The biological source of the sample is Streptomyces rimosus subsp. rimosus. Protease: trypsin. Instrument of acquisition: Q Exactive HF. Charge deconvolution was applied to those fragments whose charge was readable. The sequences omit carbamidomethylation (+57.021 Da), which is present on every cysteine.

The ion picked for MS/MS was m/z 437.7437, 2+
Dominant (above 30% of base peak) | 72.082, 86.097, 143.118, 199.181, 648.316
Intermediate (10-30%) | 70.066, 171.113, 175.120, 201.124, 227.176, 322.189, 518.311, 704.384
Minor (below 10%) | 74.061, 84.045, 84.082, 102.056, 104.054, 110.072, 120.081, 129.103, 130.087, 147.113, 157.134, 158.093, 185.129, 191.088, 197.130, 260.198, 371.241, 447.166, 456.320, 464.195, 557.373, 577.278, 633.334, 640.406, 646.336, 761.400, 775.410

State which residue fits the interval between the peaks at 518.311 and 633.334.
It works out to 115.023, which fits aspartate (D) (residue mass 115.027).

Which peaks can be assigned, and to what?
175.12 = y1+, 371.24 = y3+, 518.31 = y4+, 633.33 = y5+, 704.38 = y6+, 775.41 = y7+, 171.11 = b2+, 158.09 = y1-NH3+, 143.12 = a2+, 70.07 = P immonium, 72.08 = V immonium, 120.08 = F immonium

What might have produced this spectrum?
VAADFPVR
P(correct): 98%
Alternatives: none
Further peaks fit a co-eluting peptide: LLAICER [z=2] - 227.18 = b2+, 464.20 = y3+, 577.28 = y4+, 648.32 = y5+, 761.40 = y6+